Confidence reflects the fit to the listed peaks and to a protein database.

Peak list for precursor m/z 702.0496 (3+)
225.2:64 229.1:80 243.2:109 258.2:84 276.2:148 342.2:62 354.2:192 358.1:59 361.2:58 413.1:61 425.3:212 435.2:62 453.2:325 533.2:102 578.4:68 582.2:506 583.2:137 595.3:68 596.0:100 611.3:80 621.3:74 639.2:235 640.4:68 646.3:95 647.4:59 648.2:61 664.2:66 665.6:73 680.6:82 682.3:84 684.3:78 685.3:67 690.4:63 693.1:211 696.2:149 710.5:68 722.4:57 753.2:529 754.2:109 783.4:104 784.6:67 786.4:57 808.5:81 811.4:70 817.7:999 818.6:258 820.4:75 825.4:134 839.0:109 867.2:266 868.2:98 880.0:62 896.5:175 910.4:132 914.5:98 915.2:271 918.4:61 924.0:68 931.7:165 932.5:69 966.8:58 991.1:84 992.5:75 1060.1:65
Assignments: b2 243.2; b3-18 354.2; b4-18 453.2; b5-18 or y10-17^2 582.2; y11^2 639.2; y6 710.5; y13^2 753.2; y7-17 or y14-18^2 808.5; y14^2 817.7; y7 825.4; y15^2 867.2; y16^2 931.7
Match: ELEVEIDPQLLDLALTHR
Confidence in the match: 99%
Mods: none
Elemental formula: C93H154N24O31
Precursor error: +2.7 ppm
Intensity explained: 42%
From protein: Ribonuclease 3 (rnc, U1GER9)
Residues: 25-42

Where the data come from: organism=Cutibacterium granulosum DSM 20700. The peptides come from proteins digested with trypsin. Data were collected with CID fragmentation on Orbitrap Fusion Lumos. Fragments were measured at unit resolution, so match them within 0.5 m/z.